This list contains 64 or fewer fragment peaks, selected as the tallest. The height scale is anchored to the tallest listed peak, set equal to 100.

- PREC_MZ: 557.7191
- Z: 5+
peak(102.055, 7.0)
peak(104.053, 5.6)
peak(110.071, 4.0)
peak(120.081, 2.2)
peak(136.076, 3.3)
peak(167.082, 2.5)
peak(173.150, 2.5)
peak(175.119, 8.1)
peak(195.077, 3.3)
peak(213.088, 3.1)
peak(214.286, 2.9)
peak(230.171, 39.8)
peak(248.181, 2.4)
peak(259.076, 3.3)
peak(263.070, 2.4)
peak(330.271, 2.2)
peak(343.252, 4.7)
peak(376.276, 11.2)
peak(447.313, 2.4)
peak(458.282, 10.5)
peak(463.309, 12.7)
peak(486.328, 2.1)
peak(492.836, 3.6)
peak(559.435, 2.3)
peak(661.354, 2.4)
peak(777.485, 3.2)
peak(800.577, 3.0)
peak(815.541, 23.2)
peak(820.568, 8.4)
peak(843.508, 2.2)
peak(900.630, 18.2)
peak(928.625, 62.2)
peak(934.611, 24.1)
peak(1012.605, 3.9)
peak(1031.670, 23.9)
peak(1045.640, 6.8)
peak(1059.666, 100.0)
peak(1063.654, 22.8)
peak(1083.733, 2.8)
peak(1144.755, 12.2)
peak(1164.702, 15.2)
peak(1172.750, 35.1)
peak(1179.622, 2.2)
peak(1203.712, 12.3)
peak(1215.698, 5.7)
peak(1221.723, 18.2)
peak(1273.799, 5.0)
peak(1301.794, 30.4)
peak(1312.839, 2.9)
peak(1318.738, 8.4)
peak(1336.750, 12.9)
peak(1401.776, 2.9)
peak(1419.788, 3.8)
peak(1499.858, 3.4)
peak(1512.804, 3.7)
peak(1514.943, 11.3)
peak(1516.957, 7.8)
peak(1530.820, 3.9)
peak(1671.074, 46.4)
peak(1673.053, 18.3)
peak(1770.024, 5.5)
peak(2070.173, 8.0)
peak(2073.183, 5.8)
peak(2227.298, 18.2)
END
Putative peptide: (tmt)-IDK(tmt)LMIEM(ox)DGTENK(tmt)SK(tmt) [0.99]
Monoisotopic mass: 2783.5584 Da; Backbone bonds with an ion: 15 of 15; Source protein: Alpha-enolase (ENO1, P06733); Location: 90-105; Taxon: Homo sapiens
Fragment ions:
| m/z | ion |
|---|---|
| 376.276 | y1 |
| 463.309 | y2 |
| 820.568 | y3 |
| 934.611 | y4 |
| 1063.654 | y5 |
| 1164.702 | y6 |
| 1221.723 | y7 |
| 1336.750 | y8 |
| 343.252 | b1 |
| 458.282 | b2 |
| 815.541 | b3 |
| 928.625 | b4 |
| 1059.666 | b5 |
| 1172.750 | b6 |
| 1301.794 | b7 |
| 1045.640 | y5-18 |
| 1203.712 | y7-18 |
| 1318.738 | y8-18 |
| 1419.788 | y9-64 |
| 1499.858 | b9-64 |
| 900.630 | a4 |
| 1031.670 | a5 |
| 1144.755 | a6 |
| 1273.799 | a7 |
| 263.070 | int(M(ox)D) |
| 102.055 | imm(E) |
| 104.053 | imm(M) |
| 230.171 | whole tag |

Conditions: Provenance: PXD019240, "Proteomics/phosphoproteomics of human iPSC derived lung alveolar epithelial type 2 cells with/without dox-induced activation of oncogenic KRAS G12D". Species sampled: Homo sapiens. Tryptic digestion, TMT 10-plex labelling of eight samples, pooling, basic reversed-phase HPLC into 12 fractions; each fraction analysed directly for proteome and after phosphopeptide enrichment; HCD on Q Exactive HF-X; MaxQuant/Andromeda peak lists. The sample: strain: iPSC line with NKX2-1 GFP and SFTPC tdTomato reporters; material: iPSC-derived alveolar epithelial type 2 cells; genotype: doxycycline-inducible KRAS G12D in AAVS1; extract: whole proteome; tmt mix: doxycycline vs vehicle. Cleaved with trypsin. Measured on Q Exactive HF-X. Note that fragments of known charge are reported as if singly charged.